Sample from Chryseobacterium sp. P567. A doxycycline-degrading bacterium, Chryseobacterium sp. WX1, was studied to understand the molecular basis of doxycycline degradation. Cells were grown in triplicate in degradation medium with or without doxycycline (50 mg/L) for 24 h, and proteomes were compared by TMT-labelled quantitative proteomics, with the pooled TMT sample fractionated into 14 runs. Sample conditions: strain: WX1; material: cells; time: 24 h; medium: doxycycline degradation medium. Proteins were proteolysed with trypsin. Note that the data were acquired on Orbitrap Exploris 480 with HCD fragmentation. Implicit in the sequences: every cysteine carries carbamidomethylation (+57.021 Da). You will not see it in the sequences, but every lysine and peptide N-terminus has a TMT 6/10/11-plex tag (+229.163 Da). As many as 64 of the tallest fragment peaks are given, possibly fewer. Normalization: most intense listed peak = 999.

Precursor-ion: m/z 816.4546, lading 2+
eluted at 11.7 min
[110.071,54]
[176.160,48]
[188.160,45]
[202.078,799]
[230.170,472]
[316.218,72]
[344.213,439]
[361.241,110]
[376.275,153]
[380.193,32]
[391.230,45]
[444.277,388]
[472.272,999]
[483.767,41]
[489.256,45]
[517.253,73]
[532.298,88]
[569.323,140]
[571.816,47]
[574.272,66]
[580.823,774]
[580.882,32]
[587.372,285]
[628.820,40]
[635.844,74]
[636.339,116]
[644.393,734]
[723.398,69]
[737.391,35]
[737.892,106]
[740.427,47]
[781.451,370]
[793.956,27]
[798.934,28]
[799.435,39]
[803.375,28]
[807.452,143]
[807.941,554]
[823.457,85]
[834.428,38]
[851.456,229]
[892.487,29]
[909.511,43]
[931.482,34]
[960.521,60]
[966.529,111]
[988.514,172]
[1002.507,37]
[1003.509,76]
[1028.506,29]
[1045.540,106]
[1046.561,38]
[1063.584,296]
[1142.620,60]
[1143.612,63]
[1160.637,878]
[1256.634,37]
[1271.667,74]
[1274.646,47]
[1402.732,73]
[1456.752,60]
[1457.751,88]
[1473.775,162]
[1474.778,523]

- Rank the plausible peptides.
  NQPPGQHGPNK [confident]

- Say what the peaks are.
  110.071 (immonium H), 230.170 (cleaved tag), 316.218 (a1), 344.213 (b1), 376.275 (y1), 380.193 (internal QPPG), 391.230 (y5++), 444.277 (a2), 472.272 (b2), 483.767 (y7++), 517.253 (internal PPGQH), 532.298 (y8++), 569.323 (b3), 574.272 (internal PPGQHG), 580.823 (y9++), 587.372 (y3), 628.820 (b10++), 636.339 (y10-NH3++), 644.393 (y4), 723.398 (b5), 781.451 (y5), 807.452 (parent-H2O++), 807.941 (parent-NH3++), 823.457 (a6), 834.428 (b6-NH3), 851.456 (b6), 892.487 (y6-NH3), 909.511 (y6), 960.521 (a7), 966.529 (y7), 988.514 (b7), 1028.506 (b8-NH3), 1045.540 (b8), 1046.561 (y8-NH3), 1063.584 (y8), 1143.612 (y9-NH3), 1160.637 (y9), 1256.634 (b10), 1271.667 (y10-NH3)

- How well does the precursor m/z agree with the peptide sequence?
  The calculated m/z equals 816.4545; accordingly, the error equals +0.1 ppm.

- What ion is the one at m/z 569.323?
  It is b3 at m/z 569.323: the first 3 residues (NQP), charge 1+.

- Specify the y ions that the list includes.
  y1, y3, y4, y5, y6, y7, y8 and y9.

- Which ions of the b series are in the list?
  b1, b2, b3, b5, b6, b7, b8 and b10.